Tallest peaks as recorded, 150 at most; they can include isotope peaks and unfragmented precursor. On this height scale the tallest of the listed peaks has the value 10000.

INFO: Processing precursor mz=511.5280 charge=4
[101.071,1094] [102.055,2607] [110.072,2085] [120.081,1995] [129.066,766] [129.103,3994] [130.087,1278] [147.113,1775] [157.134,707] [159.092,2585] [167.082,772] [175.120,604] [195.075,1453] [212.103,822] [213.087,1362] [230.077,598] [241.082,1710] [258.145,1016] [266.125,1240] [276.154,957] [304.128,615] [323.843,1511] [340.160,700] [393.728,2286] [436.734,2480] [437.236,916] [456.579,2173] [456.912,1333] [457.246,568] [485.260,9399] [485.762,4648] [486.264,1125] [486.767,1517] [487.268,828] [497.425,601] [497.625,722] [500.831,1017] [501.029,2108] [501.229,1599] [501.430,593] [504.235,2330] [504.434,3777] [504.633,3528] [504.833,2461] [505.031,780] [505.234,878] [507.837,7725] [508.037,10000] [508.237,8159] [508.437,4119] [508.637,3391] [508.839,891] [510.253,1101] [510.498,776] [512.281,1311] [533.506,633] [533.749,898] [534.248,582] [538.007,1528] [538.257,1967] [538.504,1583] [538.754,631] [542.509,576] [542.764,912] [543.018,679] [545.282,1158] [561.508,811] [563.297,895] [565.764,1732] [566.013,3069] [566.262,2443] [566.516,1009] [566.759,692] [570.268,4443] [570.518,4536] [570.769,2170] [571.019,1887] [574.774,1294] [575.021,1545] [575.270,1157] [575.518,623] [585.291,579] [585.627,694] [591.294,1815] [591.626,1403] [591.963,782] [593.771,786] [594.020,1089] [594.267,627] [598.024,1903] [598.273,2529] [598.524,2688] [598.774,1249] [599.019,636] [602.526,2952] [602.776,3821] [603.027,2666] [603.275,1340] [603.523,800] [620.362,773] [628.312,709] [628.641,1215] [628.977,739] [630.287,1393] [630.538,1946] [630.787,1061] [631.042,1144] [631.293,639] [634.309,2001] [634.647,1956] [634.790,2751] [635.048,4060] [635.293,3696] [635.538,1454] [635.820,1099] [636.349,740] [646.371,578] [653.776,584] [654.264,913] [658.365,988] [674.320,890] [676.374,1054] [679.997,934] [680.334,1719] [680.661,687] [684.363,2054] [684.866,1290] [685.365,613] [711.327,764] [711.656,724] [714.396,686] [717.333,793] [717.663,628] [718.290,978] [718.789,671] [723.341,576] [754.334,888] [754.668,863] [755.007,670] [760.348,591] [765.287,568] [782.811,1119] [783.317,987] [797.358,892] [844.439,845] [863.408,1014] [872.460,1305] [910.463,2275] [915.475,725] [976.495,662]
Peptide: GHAPISLPNQLASHFGLQR (50%)
Annotation: 101.071 = immonium Q | 110.072 = immonium H | 120.081 = immonium F | 175.120 = y1 | 266.125 = b3 | 456.579 = y12(3+) | 456.912 = y12(3+) M+1 | 457.246 = y12(3+) M+2 | 545.282 = b6-H2O | 563.297 = b6 | 620.362 = y5 | 658.365 = b7-H2O | 676.374 = b7 | 684.363 = y12(2+) | 684.866 = y12(2+) M+1 | 685.365 = y12(2+) M+2 | 844.439 = y7 | 915.475 = y8

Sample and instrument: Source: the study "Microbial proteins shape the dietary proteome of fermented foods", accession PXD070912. The sample: material: tempeh; extract: SDS lysate, S-Trap tryptic peptides. The protease here was trypsin. Measured on Orbitrap Exploris 480 (HCD).